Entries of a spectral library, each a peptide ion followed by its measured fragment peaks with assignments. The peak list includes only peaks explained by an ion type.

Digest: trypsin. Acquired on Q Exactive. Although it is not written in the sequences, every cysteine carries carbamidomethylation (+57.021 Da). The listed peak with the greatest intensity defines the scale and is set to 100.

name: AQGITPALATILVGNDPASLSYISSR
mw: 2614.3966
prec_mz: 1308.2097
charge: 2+
Mz: [200.103,257.125,272.161,282.181,349.184,353.219,453.246,454.268,462.269,567.352,712.366,825.442,906.504,1062.563,1080.570,1195.593,1366.659,1465.729,1578.817,1691.890,1792.938,1863.979,1977.046,2145.155]
height: [3,5,1,4,4,3,1,3,2,2,6,2,2,3,100,8,59,28,37,6,8,13,3,25]
ann: ["b2","b3","int GIT","int PAL","y3","int PALA","b5-H2O","int PALAT","y4","int PALATI","y6","y7","b10-H2O","y10-H2O","y10","y11","y13","y14","y15","y16","y17","y18","y19","y21"]
Certainty: secure

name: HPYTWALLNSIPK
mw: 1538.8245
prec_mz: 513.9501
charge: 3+
Mz: [110.070,129.102,130.087,136.076,147.113,159.092,199.181,202.082,226.156,227.176,228.134,235.119,244.166,297.155,315.166,344.161,362.171,380.171,398.180,481.218,499.225,558.324,667.303,671.409,685.309,738.329,756.343]
height: [35,21,10,12,19,25,8,8,14,4,14,41,100,21,13,5,7,42,4,5,6,16,7,21,5,25,26]
ann: ["Imm-H","y1-H2O","y1-NH3","Imm-Y","y1","Imm-W","int LL-CO","int NS","y2-H2O","int LL","int LN","b2","y2","int LNS-H2O","int LNS","int PYT-H2O","int PYT","b3-H2O","b3","b4-H2O","b4","y5","b5-H2O","y6","b5","b6-H2O","b6"]
Certainty: secure